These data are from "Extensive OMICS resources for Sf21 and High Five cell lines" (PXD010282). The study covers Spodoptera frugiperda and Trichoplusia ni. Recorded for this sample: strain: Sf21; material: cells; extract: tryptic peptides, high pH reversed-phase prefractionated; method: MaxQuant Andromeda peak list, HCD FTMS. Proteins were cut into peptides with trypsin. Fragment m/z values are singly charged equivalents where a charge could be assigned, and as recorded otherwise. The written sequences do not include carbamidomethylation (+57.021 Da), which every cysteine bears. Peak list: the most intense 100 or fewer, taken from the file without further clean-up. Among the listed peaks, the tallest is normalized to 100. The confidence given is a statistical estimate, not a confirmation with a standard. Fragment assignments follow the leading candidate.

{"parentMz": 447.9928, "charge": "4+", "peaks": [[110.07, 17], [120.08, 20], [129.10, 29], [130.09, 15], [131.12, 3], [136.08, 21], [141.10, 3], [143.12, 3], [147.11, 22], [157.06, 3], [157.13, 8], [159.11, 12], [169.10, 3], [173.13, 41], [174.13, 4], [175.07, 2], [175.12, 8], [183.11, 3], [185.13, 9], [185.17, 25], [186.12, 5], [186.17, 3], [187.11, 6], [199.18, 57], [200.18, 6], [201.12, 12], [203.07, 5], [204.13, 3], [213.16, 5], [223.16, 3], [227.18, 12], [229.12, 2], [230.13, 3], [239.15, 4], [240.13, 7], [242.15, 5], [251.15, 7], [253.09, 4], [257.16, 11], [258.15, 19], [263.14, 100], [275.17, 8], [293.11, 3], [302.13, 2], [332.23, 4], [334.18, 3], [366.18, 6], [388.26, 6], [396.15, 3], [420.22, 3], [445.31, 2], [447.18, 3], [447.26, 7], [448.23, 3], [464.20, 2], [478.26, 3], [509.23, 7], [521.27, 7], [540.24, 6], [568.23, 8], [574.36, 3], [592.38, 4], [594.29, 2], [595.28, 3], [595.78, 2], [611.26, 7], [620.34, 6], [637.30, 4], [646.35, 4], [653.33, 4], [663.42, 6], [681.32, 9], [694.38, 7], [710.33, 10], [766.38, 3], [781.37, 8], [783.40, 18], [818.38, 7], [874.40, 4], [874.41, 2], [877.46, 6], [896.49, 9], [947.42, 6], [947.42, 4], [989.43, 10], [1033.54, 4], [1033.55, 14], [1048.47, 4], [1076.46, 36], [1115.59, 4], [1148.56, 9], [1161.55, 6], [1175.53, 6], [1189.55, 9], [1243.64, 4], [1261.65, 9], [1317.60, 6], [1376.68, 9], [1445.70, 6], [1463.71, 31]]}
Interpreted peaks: y1 +K = 147.11 | y2 +Q = 275.17 | y3 +I = 388.26 | y6 +HEE = 783.40 | y7 +L = 896.49 | y8 +H = 1033.54 | y9 +D = 1148.56 | y10 +L = 1261.65 | y11 +D = 1376.68 | y12 +S = 1463.71 | b2 +II = 227.18 | y1-18 = 129.10 | y1-17 = 130.09 | y2-18 = 257.16 | y2-17 = 258.15 | y10-18 = 1243.64 | y12-18 = 1445.70 | a2 = 199.18 | internal-VSD = 302.13 | internal-LDH = 366.18 | internal-HEE = 396.15 | internal-LHEE = 509.23 | imm. H = 110.07 | a2 13C = 200.18
Assignment: IIVSDLDHLHEEIQK
Reliability: high
Alternative assignments: n/a
Chemical formula: C79H129N21O26; Calculated mass: 1787.9418 Da; Precursor mass error: +0.2 ppm; Matched intensity: 35%; Backbone bonds with an ion: 11 of 14